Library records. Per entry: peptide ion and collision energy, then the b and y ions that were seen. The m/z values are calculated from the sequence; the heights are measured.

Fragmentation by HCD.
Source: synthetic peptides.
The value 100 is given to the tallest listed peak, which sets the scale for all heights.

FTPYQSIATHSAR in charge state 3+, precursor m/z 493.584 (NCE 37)
175.12   56 y1 / 235.63   6 y4++ / 249.12   22 b2 / 333.19   35 y3 / 470.25   32 y4 / 571.29   55 y5 / 642.33   78 y6 / 755.42   25 y7 / 842.45   100 y8 / 970.51   37 y9
1133.57   9 y10

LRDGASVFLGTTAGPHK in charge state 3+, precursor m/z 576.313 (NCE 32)
147.11   14 y1 / 191.12   2 y3++ / 284.17   4 y2 / 305.67   2 y6++ / 350.19   3 b7++ / 356.19   4 y7++ / 381.22   9 y3 / 384.70   5 y8++ / 423.73   6 b8++ / 438.25   18 y4
441.25   7 y9++ / 508.78   2 b10++ / 509.28   17 y5 / 513.28   3 b5 / 514.78   3 y10++ / 600.31   26 b6 / 610.33   21 y6 / 643.35   4 y13++ / 671.86   1 y14++ / 673.86   1 b14++
699.38   81 b7 / 711.38   21 y7 / 729.37   3 y15++ / 768.40   100 y8 / 790.91   2 b16++ / 807.42   2 y16++ / 846.45   80 b8 / 881.48   28 y9 / 959.53   6 b9 / 1016.55   5 b10
1028.55   9 y10

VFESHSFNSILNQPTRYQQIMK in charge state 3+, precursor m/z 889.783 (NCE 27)
147.11   34 y1 / 247.14   30 b2 / 278.15   44 y2 / 391.24   18 y3 / 600.28   15 b5 / 991.02   22 y16++ / 1034.54   100 y17++ / 1075.03   16 b18++ / 1103.07   21 y18++ / 1139.06   38 b19++
1146.58   38 y19++ / 1148.54   20 b10 / 1164.62   29 y9 / 1195.60   24 b20++ / 1211.10   29 y20++ / 1292.68   18 y10

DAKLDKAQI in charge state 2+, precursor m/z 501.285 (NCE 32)
132.10   16 y1 / 187.07   22 b2 / 260.16   17 y2 / 315.17   20 b3 / 331.20   7 y3 / 336.19   1 b6++ / 371.71   8 b7++ / 408.25   76 y7++ / 428.25   70 b4 / 435.74   19 b8++
443.77   53 y8++ / 459.29   19 y4 / 543.28   38 b5 / 574.32   70 y5 / 671.37   15 b6 / 687.40   100 y6 / 742.41   18 b7 / 815.50   23 y7 / 870.47   9 b8 / 886.54   1 y8

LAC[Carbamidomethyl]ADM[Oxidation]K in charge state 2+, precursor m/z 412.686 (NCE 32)
147.11   75 y1 / 185.13   66 b2 / 294.15   99 y2 / 320.63   24 y5++ / 409.18   32 y3 / 480.21   46 y4 / 640.24   100 y5 / 711.28   85 y6

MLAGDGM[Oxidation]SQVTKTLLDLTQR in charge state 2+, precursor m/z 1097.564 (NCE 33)
175.12   39 y1 / 245.13   12 b2 / 303.18   35 y2 / 404.23   13 y3 / 488.22   8 b5 / 517.31   100 y4 / 632.34   43 y5 / 745.42   27 y6 / 853.96   41 y15++ / 858.50   33 y7
959.55   65 y8 / 975.50   28 y18++ / 1087.65   24 y9 / 1188.69   72 y10 / 1287.76   34 y11 / 1502.85   10 y13

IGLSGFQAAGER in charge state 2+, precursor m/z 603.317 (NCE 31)
171.11   32 b2 / 175.12   17 y1 / 284.20   15 b3 / 304.16   3 y2 / 361.18   16 y3 / 389.70   4 y7++ / 428.25   3 b5 / 432.22   20 y4 / 461.72   9 y9++ / 503.26   36 y5
518.26   15 y10++ / 546.78   6 y11++ / 631.32   39 y6 / 703.38   4 b7 / 778.38   25 y7 / 835.41   69 y8 / 922.44   100 y9 / 1035.52   11 y10 / 1092.54   39 y11

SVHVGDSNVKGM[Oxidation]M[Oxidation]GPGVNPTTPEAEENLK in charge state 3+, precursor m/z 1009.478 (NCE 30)
147.11   5 y1 / 260.20   6 y2 / 298.15   4 b6++ / 324.17   100 b3 / 374.24   9 y3 / 423.24   36 b4 / 465.23   6 y8++ / 480.26   8 b5 / 503.28   13 y4 / 595.28   14 b6
614.29   3 b12++ / 614.81   10 y11++ / 632.33   6 y5 / 671.83   5 y12++ / 682.32   5 b7 / 703.36   12 y6 / 716.32   5 b14++ / 793.36   4 b16++ / 796.36   7 b8 / 798.40   10 y15++
826.91   6 y16++ / 832.40   4 y7 / 842.89   16 b17++ / 895.43   17 b9 / 899.91   42 b18++ / 900.43   27 y17++ / 929.46   77 y8 / 948.44   10 b19++ / 998.96   4 b20++ / 1030.51   20 y9
1049.49   11 b21++ / 1066.50   5 y20++ / 1131.55   8 y10 / 1228.61   76 y11 / 1262.58   5 b25++ / 1302.60   13 y25++ / 1342.65   32 y12 / 1352.13   6 y26++ / 1441.72   4 y13 / 1595.79   5 y15

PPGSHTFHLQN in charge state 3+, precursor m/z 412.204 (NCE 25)
133.06   43 y1 / 238.62   13 b5++ / 261.12   9 y2 / 289.14   7 b6++ / 339.17   3 b4 / 431.20   100 b8++ / 476.23   7 b5 / 487.75   28 b9++ / 492.24   3 y8++ / 511.26   7 y4
551.78   33 b10++ / 569.28   44 y10++ / 577.27   8 b6 / 724.34   20 b7 / 759.38   8 y6 / 861.40   13 b8 / 974.48   3 b9